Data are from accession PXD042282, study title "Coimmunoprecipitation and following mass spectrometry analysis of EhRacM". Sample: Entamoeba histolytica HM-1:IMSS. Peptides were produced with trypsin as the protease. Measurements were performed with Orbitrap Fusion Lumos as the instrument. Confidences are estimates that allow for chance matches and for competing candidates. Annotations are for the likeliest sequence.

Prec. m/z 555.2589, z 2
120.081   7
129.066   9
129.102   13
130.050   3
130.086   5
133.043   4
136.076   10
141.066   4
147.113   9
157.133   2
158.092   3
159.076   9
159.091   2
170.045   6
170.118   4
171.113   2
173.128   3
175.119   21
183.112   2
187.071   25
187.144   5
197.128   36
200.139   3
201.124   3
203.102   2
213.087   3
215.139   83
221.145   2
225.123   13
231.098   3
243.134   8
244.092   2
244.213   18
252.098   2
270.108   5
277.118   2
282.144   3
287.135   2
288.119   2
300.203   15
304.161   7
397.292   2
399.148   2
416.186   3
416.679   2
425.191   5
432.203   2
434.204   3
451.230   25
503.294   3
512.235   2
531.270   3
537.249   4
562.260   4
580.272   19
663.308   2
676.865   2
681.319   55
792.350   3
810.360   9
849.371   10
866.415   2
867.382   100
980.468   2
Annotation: y1+ +R = 175.119; y2+ +E = 304.161; y3+ +F = 451.230; y4+ +E = 580.272; y5+ +T = 681.319; y6+ +E = 810.360; y7+ +G = 867.382; y8+ +I = 980.468; b2+ +EI = 243.134; y1-NH3+ = 158.092; y2-NH3+ = 287.135; y4-H2O+ = 562.260; y5-H2O+ = 663.308; y6-H2O+ = 792.350; y7-H2O+ = 849.371; y7-H2O++ = 425.191; b2-H2O+ = 225.123; b3-H2O+ = 282.144; b5-H2O+ = 512.235; a2+ = 215.139; int. GE-CO = 159.076; int. IG = 171.113; int. GE = 187.071; int. ET-CO = 203.102; int. ET-H2O = 213.087; int. ET = 231.098; int. GET-H2O = 270.108; int. EF = 277.118; int. GET = 288.119; imm(F) = 120.081
Top hit: EIGETEFER (prob. 99%)
PTMs: none; Calculated mass: 1108.5037 Da; Precursor error: -0.4 ppm; Matched intensity: 70%; Protein match: RING-type domain-containing protein (EHI_193090, C4M9B1); Protein positions: 445-453; Stretches of unproven order: none